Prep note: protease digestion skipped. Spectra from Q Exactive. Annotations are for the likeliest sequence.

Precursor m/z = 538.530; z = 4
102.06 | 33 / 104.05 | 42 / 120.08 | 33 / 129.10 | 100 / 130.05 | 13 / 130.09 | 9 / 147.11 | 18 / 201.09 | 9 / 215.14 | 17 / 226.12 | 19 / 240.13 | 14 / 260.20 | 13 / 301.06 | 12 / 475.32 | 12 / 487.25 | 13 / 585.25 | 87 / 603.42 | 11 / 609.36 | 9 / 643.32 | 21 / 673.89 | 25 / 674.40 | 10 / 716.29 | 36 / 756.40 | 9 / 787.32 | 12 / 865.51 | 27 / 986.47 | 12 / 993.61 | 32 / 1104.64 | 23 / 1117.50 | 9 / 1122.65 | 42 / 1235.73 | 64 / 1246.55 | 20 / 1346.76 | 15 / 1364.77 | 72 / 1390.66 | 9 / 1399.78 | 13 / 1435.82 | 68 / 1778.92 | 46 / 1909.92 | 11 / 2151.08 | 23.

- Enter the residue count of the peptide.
  18 residues long.

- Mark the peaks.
  147.11 (y1), 260.20 (y2), 475.32 (y4), 603.42 (y5), 865.51 (y7), 993.61 (y8), 1122.65 (y9), 1235.73 (y10), 1364.77 (y11), 1435.82 (y12), 1778.92 (y15), 130.05 (b1), 585.25 (b5), 716.29 (b6), 787.32 (b7), 129.10 (y1-H2O), 130.09 (y1-NH3), 1104.64 (y9-H2O), 609.36 (y10-H2O++), 1346.76 (y11-H2O), 673.89 (y11-H2O++), 102.06 (a1), 201.09 (int(AE)), 104.05 (imm(M)), 120.08 (imm(F))

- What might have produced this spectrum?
  (ac)-SDKPDMAEIEKFDKSKLK (99%)

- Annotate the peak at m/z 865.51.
  It is y7 at m/z 865.51: the last 7 residues (FDKSKLK), charge 1+.

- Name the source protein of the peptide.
  Thymosin beta-4 (TMSB4X, P62328, Homo sapiens), residues 2 to 19 (shared; other genes: 1).

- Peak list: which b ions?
  b1, b5, b6 and b7.